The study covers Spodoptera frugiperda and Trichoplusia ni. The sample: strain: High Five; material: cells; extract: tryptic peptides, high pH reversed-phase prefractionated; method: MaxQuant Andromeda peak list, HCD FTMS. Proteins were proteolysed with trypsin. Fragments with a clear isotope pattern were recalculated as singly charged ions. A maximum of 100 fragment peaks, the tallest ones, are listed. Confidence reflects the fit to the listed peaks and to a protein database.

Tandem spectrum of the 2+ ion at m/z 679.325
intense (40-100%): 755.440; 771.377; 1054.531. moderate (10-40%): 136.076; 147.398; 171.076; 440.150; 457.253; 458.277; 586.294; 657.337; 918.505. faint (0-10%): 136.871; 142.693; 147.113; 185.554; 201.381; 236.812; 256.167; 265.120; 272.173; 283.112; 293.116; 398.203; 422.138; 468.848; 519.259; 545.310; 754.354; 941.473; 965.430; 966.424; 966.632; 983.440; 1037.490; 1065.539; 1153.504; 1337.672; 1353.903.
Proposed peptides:
#1 YEM(ox)YPLSPVSR (prob. 99%)
Modified residues: oxidation on M3
Calculated mass: 1356.6384 Da
Bonds covered: 5 of 10
Observed mass: 1356.635 Da
Order not shown by the fragments: Y1-E2, P5-L6, P8-R11
Fragment ions: imm(Y) at 136.076, a2 at 265.120, b2 at 293.116, b3-H2O at 422.138, b3 at 440.150, y4 at 458.277, y5 at 545.310, y7 at 755.440, y8 at 918.505, y9 at 1065.539